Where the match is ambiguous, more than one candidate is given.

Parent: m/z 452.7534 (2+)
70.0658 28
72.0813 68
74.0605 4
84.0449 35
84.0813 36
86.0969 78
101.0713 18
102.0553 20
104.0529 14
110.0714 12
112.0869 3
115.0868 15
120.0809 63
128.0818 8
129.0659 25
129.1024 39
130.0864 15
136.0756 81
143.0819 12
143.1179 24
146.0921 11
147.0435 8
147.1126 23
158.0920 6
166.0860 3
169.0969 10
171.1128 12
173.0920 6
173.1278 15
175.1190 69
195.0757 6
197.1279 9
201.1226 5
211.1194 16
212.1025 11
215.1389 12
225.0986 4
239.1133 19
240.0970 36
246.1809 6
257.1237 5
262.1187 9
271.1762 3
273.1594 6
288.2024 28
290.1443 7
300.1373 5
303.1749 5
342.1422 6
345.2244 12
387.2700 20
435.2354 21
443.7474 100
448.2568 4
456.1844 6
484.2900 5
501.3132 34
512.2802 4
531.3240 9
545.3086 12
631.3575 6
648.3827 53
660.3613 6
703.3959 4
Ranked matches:
#1 QQFNVIR	99%
Chemical formula: C40H65N13O11
Calculated monoisotopic mass: 903.4926 Da
Precursor mass error: -0.4 ppm
Fragment matches:
| m/z | ion |
|---|---|
| 175.1190 | y(1) |
| 288.2024 | y(2) |
| 387.2700 | y(3) |
| 501.3132 | y(4) |
| 648.3827 | y(5) |
| 257.1237 | b(2) |
| 158.0920 | y(1)-17 |
| 271.1762 | y(2)-17 |
| 484.2900 | y(4)-17 |
| 631.3575 | y(5)-17 |
| 239.1133 | b(2)-18 |
| 240.0970 | b(2)-17 |
| 101.0713 | a(1) |
| 443.7474 | parent-18^2+ |
| 262.1187 | internal FN |
| 72.0813 | imm V |
| 84.0449 | imm Q-17 |
| 86.0969 | imm L/I |
| 112.0869 | imm R-17 |
| 120.0809 | imm F |

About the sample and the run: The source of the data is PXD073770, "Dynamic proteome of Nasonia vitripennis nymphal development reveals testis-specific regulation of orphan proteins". This one is from Nasonia vitripennis. The digest was prepared with trypsin. Instrument = Q Exactive HF.